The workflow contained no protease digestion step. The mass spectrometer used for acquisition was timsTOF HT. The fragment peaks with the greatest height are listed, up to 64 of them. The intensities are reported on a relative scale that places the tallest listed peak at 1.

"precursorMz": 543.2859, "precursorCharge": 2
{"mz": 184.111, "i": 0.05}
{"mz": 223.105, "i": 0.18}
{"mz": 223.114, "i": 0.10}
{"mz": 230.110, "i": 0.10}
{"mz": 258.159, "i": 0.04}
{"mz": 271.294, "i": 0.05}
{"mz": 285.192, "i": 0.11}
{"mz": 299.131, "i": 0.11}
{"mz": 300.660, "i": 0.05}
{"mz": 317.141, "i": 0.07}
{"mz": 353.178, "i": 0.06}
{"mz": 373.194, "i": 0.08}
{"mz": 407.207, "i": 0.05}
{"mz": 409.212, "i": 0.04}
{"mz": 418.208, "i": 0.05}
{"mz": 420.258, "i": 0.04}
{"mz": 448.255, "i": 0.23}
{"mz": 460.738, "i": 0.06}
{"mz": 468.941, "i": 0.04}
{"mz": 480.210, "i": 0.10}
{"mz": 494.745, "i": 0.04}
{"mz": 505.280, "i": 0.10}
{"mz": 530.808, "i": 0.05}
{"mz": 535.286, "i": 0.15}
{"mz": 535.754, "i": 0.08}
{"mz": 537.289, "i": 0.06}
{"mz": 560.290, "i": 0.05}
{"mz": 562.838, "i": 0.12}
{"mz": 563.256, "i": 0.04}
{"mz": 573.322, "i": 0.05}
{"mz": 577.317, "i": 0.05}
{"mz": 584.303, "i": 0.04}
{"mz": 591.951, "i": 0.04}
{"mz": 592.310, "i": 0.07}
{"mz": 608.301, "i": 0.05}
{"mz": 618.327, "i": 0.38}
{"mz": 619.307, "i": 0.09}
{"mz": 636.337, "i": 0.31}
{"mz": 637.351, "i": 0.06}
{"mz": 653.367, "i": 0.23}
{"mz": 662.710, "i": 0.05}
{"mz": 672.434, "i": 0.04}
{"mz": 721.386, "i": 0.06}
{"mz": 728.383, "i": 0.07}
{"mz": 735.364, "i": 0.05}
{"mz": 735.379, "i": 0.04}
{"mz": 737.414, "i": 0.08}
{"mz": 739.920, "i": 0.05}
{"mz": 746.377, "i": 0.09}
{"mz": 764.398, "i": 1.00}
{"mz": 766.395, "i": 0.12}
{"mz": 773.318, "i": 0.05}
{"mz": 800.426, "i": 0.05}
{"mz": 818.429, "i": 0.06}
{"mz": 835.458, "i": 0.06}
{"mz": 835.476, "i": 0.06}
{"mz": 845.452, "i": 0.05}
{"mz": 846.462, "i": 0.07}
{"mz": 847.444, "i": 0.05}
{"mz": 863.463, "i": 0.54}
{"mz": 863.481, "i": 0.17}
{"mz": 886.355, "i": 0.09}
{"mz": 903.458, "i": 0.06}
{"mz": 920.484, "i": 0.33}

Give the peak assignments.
{"y2": 223.105, "b3": 285.192, "a4": 420.258, "b4": 448.255, "int YSTQ": 480.210, "b5": 535.286, "b6-18": 618.327, "b6-17": 619.307, "b6": 636.337, "b7-18": 746.377, "b7": 764.398, "b8-18": 845.452, "b8": 863.463, "b9-17": 903.458, "b9": 920.484}

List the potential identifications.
{"KGVYSTQVGF": "99%"}